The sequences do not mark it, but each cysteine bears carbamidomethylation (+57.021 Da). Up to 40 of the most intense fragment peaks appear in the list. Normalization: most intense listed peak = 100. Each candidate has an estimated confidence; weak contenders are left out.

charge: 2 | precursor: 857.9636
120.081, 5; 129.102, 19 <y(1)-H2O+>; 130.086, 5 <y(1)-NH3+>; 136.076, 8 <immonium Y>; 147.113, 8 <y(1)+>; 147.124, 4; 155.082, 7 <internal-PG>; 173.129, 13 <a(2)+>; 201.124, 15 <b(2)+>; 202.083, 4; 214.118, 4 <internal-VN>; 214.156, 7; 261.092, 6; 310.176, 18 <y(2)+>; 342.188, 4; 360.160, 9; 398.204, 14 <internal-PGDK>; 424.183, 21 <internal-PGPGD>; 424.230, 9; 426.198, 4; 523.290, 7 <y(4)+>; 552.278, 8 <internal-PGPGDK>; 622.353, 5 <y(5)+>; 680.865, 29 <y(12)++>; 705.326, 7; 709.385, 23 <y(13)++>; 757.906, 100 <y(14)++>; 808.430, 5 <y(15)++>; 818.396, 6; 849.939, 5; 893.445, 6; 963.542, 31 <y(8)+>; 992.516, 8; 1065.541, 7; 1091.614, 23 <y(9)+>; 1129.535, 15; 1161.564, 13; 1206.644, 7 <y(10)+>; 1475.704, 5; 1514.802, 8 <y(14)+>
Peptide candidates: {"VTPGPGDKPMIVVNYK": 0.99}
Molecular formula: C78H127N19O22S
Theoretical neutral mass: 1713.9124 Da
Matched intensity: 75%
Cleavages seen: 11 of 15
Source protein: Uncharacterized protein (LOC101254866, A0A3Q7IZ03)
Position in protein: 97-112
Residues whose order the peaks leave open: P5-G6, P9-I11, V13-N14

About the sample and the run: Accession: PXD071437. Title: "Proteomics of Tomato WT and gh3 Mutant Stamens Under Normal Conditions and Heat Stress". The biological material was derived from Solanum lycopersicum. The sample: strain: Micro-Tom; material: stamens from 10 mm floral buds. The proteins underwent trypsin digestion. Recorded on Q Exactive.